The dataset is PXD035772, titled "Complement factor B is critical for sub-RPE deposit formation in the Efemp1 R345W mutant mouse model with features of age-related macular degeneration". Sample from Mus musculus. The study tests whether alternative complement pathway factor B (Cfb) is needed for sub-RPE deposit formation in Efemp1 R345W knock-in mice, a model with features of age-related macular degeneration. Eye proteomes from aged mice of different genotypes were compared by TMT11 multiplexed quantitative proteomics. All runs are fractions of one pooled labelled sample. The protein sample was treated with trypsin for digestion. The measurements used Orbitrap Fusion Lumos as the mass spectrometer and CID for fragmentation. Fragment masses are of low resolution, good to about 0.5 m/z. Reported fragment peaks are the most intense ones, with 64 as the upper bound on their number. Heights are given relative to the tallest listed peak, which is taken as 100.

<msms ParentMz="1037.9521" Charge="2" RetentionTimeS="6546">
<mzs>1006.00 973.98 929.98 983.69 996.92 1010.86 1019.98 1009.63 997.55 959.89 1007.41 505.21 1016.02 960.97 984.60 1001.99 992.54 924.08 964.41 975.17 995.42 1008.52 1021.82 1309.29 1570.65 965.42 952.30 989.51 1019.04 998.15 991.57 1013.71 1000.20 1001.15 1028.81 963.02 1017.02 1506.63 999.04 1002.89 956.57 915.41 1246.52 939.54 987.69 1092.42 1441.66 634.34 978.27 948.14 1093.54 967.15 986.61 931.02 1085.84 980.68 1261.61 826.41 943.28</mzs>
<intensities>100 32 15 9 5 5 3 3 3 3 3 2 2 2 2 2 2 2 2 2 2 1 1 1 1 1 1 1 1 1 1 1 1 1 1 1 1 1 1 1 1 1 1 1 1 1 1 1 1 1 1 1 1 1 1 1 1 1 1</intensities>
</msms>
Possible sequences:
- [TMT6plex]-C[Carbamidomethyl]DEGYESGFM[Oxidation]M[Oxidation]MK[TMT6plex], 35%
- [TMT6plex]-C[Carbamidomethyl]DEGYESGFM[Oxidation]MM[Oxidation]K[TMT6plex], 25%
- [TMT6plex]-C[Carbamidomethyl]DEGYESGFMM[Oxidation]M[Oxidation]K[TMT6plex], 25%
Source protein: Fibrillin-1 (Fbn1, Q61554)
Species: Mus musculus
Marked peaks for the first candidate: b2 (505.21), b6 (983.69), b6+i (984.60)